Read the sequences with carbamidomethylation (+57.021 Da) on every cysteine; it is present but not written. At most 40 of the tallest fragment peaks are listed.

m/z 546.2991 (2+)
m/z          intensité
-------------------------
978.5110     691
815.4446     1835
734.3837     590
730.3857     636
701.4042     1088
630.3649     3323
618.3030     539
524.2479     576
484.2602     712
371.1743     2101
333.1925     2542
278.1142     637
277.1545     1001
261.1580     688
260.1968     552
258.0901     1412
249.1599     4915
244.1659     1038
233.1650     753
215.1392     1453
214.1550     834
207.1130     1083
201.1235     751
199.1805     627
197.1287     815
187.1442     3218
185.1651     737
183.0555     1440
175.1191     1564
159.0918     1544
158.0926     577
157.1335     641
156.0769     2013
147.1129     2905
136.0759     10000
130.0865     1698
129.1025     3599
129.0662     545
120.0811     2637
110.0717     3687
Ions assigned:
mz,ion
147.1129,y1 +K
260.1968,y2 +L
630.3649,y5 +PCL
701.4042,y6 +A
815.4446,y7 +N
978.5110,y8 +Y
277.1545,b2 +LY
129.1025,y1-H2O
130.0865,y1-NH3
249.1599,a2
258.0901,int PC
278.1142,int YN
371.1743,int PCL
484.2602,int PCLL
136.0759,imm(Y)
ID: LYNAPCLLK [very strong, 99%]
Formula: C50H82N12O13S
Precursor error: -0.8 ppm
Explained intensity: 54%
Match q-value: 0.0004
Observed mass: 1090.584 Da
Order not fixed by the main ion series: P5-L7

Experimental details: The study covers Spodoptera frugiperda and Trichoplusia ni. The sample: strain: Sf21; material: cells; extract: tryptic peptides, high pH reversed-phase prefractionated; method: MaxQuant Andromeda peak list, HCD FTMS. The proteins were cleaved with trypsin. Note that fragments of known charge are reported as if singly charged.